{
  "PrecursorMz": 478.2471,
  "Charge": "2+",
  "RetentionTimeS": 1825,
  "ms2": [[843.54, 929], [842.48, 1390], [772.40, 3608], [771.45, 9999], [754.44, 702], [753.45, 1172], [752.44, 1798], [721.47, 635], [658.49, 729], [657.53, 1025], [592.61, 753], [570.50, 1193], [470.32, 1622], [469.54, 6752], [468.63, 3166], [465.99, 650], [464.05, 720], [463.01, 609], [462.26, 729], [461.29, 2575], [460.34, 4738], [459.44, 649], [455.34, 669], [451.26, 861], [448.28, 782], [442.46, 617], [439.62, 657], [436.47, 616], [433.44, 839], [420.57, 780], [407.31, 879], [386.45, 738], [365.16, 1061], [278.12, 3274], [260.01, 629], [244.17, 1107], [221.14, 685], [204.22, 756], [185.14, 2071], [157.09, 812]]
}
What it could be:
  IANSYYPK [0.99]
Mods: none | Formula: C45H66N10O13 | Calculated mass: 954.4811 Da | Precursor mass error: -1.5 ppm | Backbone bonds with an ion: 6 of 7 | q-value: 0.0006 | Neutral mass: 954.480 Da
Explained peaks:
157.09: a(2)
185.14: b(2)
244.17: y(2)
407.31: y(3)
469.54: parent-H2O++
570.50: y(4)
657.53: y(5)
771.45: y(6)
772.40: y(6) isotope
842.48: y(7)
843.54: y(7) isotope

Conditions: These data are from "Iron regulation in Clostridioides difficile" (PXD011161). Source organism: Clostridioides difficile 050-P50-2011. Conditions of this sample: material: cells (cytoplasmic proteome); genotype: wild type; treatment: high iron; dose: 15 µM iron; time: exponential growth phase; medium: Clostridium difficile minimal medium (CDMM). Cleavage enzyme: trypsin. Measured on LTQ Orbitrap Elite (CID). The fragment scans are low resolution (about ±0.5 m/z).